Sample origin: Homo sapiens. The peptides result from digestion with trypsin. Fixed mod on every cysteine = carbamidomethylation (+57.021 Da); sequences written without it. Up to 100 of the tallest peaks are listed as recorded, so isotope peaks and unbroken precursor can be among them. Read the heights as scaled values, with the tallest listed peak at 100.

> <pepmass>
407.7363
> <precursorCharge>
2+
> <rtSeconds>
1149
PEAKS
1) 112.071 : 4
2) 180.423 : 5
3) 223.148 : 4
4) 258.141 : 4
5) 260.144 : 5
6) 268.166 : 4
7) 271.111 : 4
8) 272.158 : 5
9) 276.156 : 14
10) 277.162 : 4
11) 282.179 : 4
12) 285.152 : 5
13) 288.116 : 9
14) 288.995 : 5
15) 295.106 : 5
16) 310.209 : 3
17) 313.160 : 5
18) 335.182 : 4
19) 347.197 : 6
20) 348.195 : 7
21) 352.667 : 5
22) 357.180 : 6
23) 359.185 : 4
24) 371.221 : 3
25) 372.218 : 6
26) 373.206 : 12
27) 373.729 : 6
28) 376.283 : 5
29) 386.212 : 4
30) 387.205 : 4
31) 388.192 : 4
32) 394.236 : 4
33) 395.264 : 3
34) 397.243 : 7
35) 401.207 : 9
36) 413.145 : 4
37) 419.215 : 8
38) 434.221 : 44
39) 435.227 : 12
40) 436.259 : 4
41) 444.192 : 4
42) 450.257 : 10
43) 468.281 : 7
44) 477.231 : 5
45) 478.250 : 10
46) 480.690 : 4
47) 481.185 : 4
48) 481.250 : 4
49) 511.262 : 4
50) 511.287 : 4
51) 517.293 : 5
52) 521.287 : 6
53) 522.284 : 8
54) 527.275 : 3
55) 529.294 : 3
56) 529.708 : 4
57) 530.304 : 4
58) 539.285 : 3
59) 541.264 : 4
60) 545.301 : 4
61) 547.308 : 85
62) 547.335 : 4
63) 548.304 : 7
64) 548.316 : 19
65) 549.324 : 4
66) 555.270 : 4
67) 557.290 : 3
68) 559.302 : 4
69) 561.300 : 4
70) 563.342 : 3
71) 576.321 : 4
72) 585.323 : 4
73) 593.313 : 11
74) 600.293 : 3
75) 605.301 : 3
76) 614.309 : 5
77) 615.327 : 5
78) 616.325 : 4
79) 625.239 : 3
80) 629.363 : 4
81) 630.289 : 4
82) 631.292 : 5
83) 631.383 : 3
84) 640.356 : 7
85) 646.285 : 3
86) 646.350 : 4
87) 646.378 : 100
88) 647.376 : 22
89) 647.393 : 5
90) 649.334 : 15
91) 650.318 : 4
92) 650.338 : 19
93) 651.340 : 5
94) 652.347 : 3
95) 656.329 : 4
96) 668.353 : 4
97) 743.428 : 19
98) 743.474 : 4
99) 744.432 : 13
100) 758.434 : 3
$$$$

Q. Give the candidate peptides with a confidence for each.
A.
1. APVISAEK, confident, 99%

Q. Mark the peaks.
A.
276.156,y2
347.197,y3
434.221,y4
547.308,y5
646.378,y6
743.428,y7
372.218,y7(2+)
268.166,b3
468.281,b5
668.353,b7
258.141,y2-18
529.294,y5-18
272.158,int(ISA)
288.116,int(SAE)
397.243,int(PVIS)
277.162,y2 isotope
435.227,y4 isotope
548.316,y5 isotope
549.324,y5 2nd isotope
647.376,y6 isotope
744.432,y7 isotope

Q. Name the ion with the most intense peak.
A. At m/z 646.378 the ion is y6, which denotes the last 6 residues (VISAEK), charge 1+.

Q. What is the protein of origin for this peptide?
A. Tubulin alpha-1A chain (TUBA1A, Q71U36), residues 273 to 280 (not unique: other genes encoding it, 5).